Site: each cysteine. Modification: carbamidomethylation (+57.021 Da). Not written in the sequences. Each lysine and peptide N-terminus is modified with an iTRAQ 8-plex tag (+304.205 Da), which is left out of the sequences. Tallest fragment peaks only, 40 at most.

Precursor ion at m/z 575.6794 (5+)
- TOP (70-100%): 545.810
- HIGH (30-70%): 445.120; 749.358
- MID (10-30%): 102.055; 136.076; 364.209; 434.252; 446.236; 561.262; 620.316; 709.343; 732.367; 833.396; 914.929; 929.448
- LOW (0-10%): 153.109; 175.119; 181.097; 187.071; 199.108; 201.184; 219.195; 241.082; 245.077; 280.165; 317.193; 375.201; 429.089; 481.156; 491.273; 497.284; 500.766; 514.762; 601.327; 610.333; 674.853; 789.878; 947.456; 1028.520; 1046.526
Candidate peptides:
* EGEEPTVYSDDEEPKDEAAR (confidence 99%)
Mass error: -2.0 ppm; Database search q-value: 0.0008; Protein match: Membrane-associated progesterone receptor component 1 (Pgrmc1, P70580); Observed mass: 2873.361 Da
Ion assignments: 545.810 is y7^2; 749.358 is b4; 364.209 is y7^3; 136.076 is imm(Y); 620.316 is b3; 102.055 is imm(E); 434.252 is b1; 833.396 is y12^2; 561.262 is y5; 914.929 is y13^2; 929.448 is b6-H2O; 709.343 is y16^3; 446.236 is y4; 732.367 is y10^2; 674.853 is y9^2; 175.119 is y1; 497.284 is y6^2; 610.333 is y8^2; 789.878 is y11^2; 1046.526 is b7; 491.273 is b2; 317.193 is y3; 181.097 is internal PT-H2O; 481.156 is internal YSDD; 245.077 is internal DE; 1028.520 is b7-H2O; 947.456 is b6; 187.071 is internal GE; 601.327 is y8-H2O^2; 199.108 is internal PT

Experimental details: The biological material was derived from Rattus rattus. The sample: material: INS-1E insulinoma cells; strain: INS-1E. Peptides were produced with trypsin as the protease. Instrument and fragmentation method: LTQ Orbitrap Velos, HCD.